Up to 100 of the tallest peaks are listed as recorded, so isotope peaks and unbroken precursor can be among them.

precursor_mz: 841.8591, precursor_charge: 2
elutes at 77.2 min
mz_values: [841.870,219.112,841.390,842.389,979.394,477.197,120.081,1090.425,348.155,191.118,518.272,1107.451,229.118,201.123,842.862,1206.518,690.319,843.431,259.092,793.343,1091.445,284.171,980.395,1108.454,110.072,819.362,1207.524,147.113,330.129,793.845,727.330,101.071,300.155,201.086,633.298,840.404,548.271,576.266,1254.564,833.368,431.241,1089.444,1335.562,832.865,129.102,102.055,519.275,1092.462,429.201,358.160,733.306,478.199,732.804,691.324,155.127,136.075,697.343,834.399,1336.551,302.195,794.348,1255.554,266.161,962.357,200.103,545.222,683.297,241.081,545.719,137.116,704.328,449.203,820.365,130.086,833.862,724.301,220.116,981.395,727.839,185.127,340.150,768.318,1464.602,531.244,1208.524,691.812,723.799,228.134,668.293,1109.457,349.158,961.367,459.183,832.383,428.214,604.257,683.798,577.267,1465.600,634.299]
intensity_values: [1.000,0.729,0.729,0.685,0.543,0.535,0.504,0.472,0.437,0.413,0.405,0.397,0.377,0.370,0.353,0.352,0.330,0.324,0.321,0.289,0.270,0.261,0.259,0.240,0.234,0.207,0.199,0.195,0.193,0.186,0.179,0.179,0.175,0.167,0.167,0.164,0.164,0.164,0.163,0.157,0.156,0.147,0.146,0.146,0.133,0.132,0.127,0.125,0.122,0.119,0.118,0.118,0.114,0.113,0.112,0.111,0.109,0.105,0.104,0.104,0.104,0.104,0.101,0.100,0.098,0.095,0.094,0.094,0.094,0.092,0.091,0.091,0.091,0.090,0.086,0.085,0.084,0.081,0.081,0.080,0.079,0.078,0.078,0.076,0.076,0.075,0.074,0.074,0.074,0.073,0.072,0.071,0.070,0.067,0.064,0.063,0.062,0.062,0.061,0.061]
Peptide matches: {"FAEEVQC[+57.0215]EGN[+0.9840]SFHK": 0.99}
PTMs: carbamidomethylation on C7 and deamidation on N10 | Molecular formula: C72H103N19O26S | Calculated mass: 1681.7042 Da | Mass error: -0.3 ppm | Backbone bonds with an ion: 13 of 13 | Protein match: Cysteine and glycine-rich protein 1 (CSRP1, P21291) | Residues: 19-32 | Species: Homo sapiens | Measured neutral mass: 1681.704 Da | Order taken from the database: none
Ion assignments: 101.07 (imm Q), 102.06 (imm E), 110.07 (imm H), 120.08 (imm F), 129.10 (y1-H2O), 130.09 (y1-NH3), 147.11 (y1), 191.12 (a2), 201.09 (internal-AE), 201.12 (internal-EV-CO), 219.11 (b2), 220.12 (b2 13C), 228.13 (internal-VQ), 229.12 (internal-EV), 241.08 (internal-EE-H2O), 259.09 (internal-EE), 266.16 (y2-H2O), 284.17 (y2), 330.13 (internal-AEE), 340.15 (internal-EEV-H2O), 348.16 (b3), 349.16 (b3 13C), 358.16 (internal-EEV), 429.20 (internal-AEEV), 431.24 (y3), 449.20 (a4), 459.18 (b4-H2O), 477.20 (b4), 478.20 (b4 13C), 518.27 (y4), 519.28 (y4 13C), 545.22 (y9-H2O++), 545.72 (y9-H2O++ 13C), 548.27 (a5), 576.27 (b5), 577.27 (b5 13C), 633.30 (y5), 634.30 (y5 13C), 690.32 (y6), 691.32 (y6 13C), 704.33 (b6), 723.80 (y12-H2O++), 724.30 (y12-H2O++ 13C), 732.80 (y12++), 733.31 (y12++ 13C), 768.32 (y13++), 819.36 (y7), 820.37 (y7 13C), 962.36 (y8-NH3), 979.39 (y8), 980.40 (y8 13C), 981.40 (y8 13C2), 1089.44 (y9-H2O), 1090.43 (y9-NH3), 1107.45 (y9), 1108.45 (y9 13C), 1109.46 (y9 13C2), 1206.52 (y10), 1207.52 (y10 13C), 1208.52 (y10 13C2), 1335.56 (y11), 1464.60 (y12), 1465.60 (y12 13C)

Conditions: The sample was sourced from Homo sapiens. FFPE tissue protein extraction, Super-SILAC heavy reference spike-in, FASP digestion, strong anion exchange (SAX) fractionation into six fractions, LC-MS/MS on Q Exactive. Conditions of this sample: material: prostate tissue (FFPE radical prostatectomy); extract: whole cell protein extract, SAX fractionated; method: Super-SILAC spike-in reference, Q Exactive. Precursors were fragmented using HCD.